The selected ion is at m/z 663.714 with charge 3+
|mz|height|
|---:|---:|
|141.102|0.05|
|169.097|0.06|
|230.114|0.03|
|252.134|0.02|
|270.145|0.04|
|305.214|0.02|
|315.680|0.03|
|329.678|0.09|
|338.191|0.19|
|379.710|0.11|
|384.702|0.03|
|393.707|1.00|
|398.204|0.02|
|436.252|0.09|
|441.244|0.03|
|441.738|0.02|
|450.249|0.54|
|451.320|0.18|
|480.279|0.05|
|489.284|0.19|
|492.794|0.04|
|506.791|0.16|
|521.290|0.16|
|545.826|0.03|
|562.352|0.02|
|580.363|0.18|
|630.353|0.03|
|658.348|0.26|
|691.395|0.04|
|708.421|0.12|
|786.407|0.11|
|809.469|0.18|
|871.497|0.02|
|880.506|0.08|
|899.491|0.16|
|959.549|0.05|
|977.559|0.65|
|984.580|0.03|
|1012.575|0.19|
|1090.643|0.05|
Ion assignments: 451.320 = y1; 580.363 = y2; 708.421 = y3; 809.469 = y4; 880.506 = y5; 977.559 = y6; 489.284 = y6(2+); 1090.643 = y7; 545.826 = y7(2+); 521.290 = b2; 658.348 = b3; 329.678 = b3(2+); 786.407 = b4; 393.707 = b4(2+); 899.491 = b5; 450.249 = b5(2+); 1012.575 = b6; 506.791 = b6(2+); 562.352 = y2-H2O; 691.395 = y3-NH3; 959.549 = y6-H2O; 480.279 = y6-H2O(2+); 384.702 = b4-H2O(2+); 441.244 = b5-H2O(2+); 441.738 = b5-NH3(2+); 630.353 = a3; 871.497 = a5; 984.580 = a6; 141.102 = int PA-CO; 169.097 = int PA; 230.114 = int TQ; 252.134 = int PAT-H2O; 270.145 = int PAT; 398.204 = int PATQ; 305.214 = whole tag
Suggested sequence: [TMTpro]-TDHQLLPATQEK[TMTpro]
How sure: firm
Competing matches: none found
Modified residues: a TMTpro tag on the N-terminus and a TMTpro tag on K12; Molecular formula: C75[13C]14H147N19[15N]4O27; Calculated monoisotopic mass: 1988.1188 Da; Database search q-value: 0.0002; Organism: Mus musculus

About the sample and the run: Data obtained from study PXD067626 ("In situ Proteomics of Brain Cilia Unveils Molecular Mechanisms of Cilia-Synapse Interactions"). The sample material stems from Mus musculus. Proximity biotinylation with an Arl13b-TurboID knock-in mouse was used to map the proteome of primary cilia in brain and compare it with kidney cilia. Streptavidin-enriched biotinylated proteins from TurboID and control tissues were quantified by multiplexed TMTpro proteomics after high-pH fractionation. Experimental condition: extract: streptavidin-enriched biotinylated proteins; fraction: fraction 5. The proteins had been digested by trypsin. Fragmentation by HCD.